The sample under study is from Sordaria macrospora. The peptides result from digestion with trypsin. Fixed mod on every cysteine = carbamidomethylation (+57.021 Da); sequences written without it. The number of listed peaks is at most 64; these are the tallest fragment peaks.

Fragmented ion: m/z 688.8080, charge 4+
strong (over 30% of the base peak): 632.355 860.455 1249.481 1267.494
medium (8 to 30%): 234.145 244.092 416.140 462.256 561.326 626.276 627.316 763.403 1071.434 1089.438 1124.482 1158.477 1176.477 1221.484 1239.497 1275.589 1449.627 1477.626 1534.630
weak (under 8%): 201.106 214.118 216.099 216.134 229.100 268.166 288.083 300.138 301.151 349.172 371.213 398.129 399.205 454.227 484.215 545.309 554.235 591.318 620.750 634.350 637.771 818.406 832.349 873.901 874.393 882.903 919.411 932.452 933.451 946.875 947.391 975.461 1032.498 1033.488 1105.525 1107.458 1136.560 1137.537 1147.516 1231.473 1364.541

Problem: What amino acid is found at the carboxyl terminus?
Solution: The residue is lysine (K).

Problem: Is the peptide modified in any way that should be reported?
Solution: No.

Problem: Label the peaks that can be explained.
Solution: 234.145 -> y2 +SK | 349.172 -> y3 +D | 462.256 -> y4 +L | 561.326 -> y5 +V | 632.355 -> y6 +A | 763.403 -> y7 +M | 860.455 -> y8 +P | 1032.498 -> y10 +GD | 1147.516 -> y11 +D | 1275.589 -> y13 +GA | 873.901 -> y17(2+) | 244.092 -> b3 +DGA | 832.349 -> b8 | 1107.458 -> b11 +SST | 554.235 -> b11(2+) | 1267.494 -> b12 +C | 1364.541 -> b13 +P | 1477.626 -> b14 +I | 1534.630 -> b15 +G | 946.875 -> b19(2+) | 216.134 -> y2-H2O | 1089.438 -> b11-H2O | 1249.481 -> b12-H2O | 216.099 -> a3 | 1239.497 -> a12 | 1449.627 -> a14 | 201.106 -> PM-CO internal | 229.100 -> PM internal | 268.166 -> PIG internal | 288.083 -> DGD internal | 300.138 -> PMA internal | 399.205 -> PMAV internal | 454.227 -> PIGAD internal | 627.316 -> PMAVLD internal

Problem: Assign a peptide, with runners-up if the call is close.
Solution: DGAWGHHASSTCPIGADGDPMAVLDSK
Confidence: 0.99

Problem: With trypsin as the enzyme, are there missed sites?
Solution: No site was missed.

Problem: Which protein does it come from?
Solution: Glucose-methanol-choline oxidoreductase N-terminal domain-containing protein (SMACR_05626, A0A8S8ZNN4), residues 581 to 607.

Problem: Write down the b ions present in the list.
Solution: b3, b8, b11, b12, b13, b14, b15 and b19.

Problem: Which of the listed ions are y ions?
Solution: y2, y3, y4, y5, y6, y7, y8, y10, y11, y13 and y17.